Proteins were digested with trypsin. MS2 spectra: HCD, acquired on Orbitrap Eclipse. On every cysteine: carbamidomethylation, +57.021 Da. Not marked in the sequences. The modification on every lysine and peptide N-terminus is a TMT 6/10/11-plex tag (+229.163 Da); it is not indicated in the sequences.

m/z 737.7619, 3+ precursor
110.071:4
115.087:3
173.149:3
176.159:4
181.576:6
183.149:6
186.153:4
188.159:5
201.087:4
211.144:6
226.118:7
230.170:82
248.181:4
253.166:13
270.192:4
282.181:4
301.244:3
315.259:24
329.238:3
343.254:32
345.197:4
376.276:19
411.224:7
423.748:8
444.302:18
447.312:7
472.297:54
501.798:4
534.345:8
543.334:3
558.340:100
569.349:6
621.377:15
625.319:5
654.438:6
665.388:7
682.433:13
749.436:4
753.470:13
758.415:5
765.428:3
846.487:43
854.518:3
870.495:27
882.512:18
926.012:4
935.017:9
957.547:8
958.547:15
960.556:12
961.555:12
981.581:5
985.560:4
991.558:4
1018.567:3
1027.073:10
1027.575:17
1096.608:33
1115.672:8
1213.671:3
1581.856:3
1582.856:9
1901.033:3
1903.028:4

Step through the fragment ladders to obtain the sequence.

The neutral mass calculated from the precursor m/z 737.7619 and charge 3+ is 2210.264 Da.

We read the y series from the C-terminus, starting from water plus a proton (19.018):
y1 376.276: +357.258 = K(+229.16)
y2 447.312: +71.036 = A
y3 534.345: +87.033 = S
y4 621.377: +87.032 = S
y5 749.436: +128.059 = Q
y6 846.487: +97.051 = P
y8 1115.672: +269.185 = tentatively L/I + R, order unknown
Intact peptide (MH+) less the final y ion: 1095.60 = an unread stretch

The b series is read from the N-terminus and starts from a proton (1.007):
b1 343.254: +342.247 = L/I with the terminal +229.16
b2 472.297: +129.043 = E
b3 569.349: +97.052 = P
b4 682.433: +113.084 = L/I
b5 753.470: +71.037 = A
b6 882.512: +129.042 = E
b7 981.581: +99.069 = V
b8 1096.608: +115.027 = D

Putting the steps together: LEPLAEVD{269.185}PQSSAK. This is not a full sequence. Any L could be I.

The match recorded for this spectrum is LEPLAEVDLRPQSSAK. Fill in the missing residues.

LR accounts for the 269.185 gap (calc. 269.185).
Calculated mass 2210.268 Da; observed 2210.264 Da.

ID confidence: 99%
Fragment matches: 558.340 [y(8)^2] | 230.170 [whole tag] | 472.297 [b(2)] | 846.487 [y(6)] | 1096.608 [b(8)] | 343.254 [b(1)] | 870.495 [y(14)^2] | 315.259 [a(1)] | 376.276 [y(1)] | 882.512 [b(6)] | 444.302 [a(2)] | 621.377 [y(4)] | 682.433 [b(4)] | 753.470 [b(5)] | 935.017 [y(15)^2] | 534.345 [y(3)] | 423.748 [y(6)^2] | 1115.672 [y(8)] | 226.118 [int(PQ)] | 447.312 [y(2)] | 411.224 [int(EPLA)] | 665.388 [y(10)^2] | 654.438 [a(4)] | 211.144 [int(PL)] | 569.349 [b(3)] | 183.149 [int(PL-28)] | 981.581 [b(7)] | 625.319 [int(PLAEVD)] | 270.192 [int(LR)] | 501.798 [y(7)^2] | 926.012 [y(15)-18^2] | 282.181 [int(PLA)] | 749.436 [y(5)] | 201.087 [int(AE)] | 985.560 [y(7)-17] | 854.518 [a(6)] | 765.428 [y(12)^2] | 1213.671 [y(9)-17]